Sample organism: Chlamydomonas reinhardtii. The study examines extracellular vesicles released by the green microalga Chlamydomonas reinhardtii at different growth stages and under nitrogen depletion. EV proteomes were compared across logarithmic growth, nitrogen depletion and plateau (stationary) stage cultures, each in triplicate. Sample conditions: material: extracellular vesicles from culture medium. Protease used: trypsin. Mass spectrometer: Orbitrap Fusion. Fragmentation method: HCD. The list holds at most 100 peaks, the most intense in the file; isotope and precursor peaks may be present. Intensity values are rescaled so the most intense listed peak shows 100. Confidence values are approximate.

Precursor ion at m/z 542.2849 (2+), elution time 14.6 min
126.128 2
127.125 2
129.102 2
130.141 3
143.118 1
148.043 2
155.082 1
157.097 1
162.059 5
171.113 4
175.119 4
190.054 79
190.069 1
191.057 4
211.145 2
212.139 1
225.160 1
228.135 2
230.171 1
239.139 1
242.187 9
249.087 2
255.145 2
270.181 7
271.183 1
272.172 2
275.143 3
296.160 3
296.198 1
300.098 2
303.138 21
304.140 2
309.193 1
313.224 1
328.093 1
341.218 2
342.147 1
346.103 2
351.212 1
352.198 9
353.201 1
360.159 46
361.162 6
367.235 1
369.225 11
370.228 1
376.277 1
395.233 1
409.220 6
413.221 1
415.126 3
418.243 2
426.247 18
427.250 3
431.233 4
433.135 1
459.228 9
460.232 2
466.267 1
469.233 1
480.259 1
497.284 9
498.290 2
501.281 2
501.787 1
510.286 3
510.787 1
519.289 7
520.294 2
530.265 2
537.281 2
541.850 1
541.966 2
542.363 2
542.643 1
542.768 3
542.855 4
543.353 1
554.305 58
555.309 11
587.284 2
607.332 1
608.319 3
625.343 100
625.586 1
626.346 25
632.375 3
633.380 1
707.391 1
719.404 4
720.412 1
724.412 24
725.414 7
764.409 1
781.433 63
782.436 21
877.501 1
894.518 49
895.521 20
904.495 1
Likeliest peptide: [+42.0106]-M[+15.9949]LGVAGAGPPR (prob. 99%)
Modifications: acetylation on the N-terminus and oxidation on M1; Chemical formula: C46H78N14O14S; Share of listed intensity explained: 90%; Backbone bonds with an ion: 10 of 10; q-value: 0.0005; Protein match: Uncharacterized protein (CHLRE_08g362550v5, A8J4D6); Neutral mass: 1082.555 Da; Residues the ladder does not order: none
Labelled peaks:
126.13,tag reporter
127.13,tag reporter
129.10,internal-GV-28
130.14,tag reporter
143.12,internal-LG-28
155.08,internal-GP
157.10,internal-GV
162.06,a1
171.11,internal-LG
175.12,y1
190.05,b1
191.06,b1 isotope
228.14,internal-GVA
239.14,b2-64
255.15,y2-17
270.18,internal-LGV
271.18,internal-LGV isotope
272.17,y2
275.14,a2
296.16,b3-64
303.14,b2
304.14,b2 isotope
341.22,internal-LGVA
342.15,b3-18
351.21,y3-18
352.20,y3-17
353.20,y3-17 isotope
360.16,b3
361.16,b3 isotope
369.23,y3
370.23,y3 isotope
409.22,y4-17
426.25,y4
427.25,y4 isotope
431.23,a4
459.23,b4
460.23,b4 isotope
466.27,b5-64
480.26,y5-17
497.28,y5
498.29,y5 isotope
510.29,prec-64^2
510.79,prec-64^2 isotope
530.27,b5
537.28,y6-17
554.31,y6
555.31,y6 isotope
587.28,b6
608.32,y7-17
625.34,y7
626.35,y7 isotope
707.39,y8-17
724.41,y8
725.41,y8 isotope
764.41,y9-17
781.43,y9
782.44,y9 isotope
894.52,y10
895.52,y10 isotope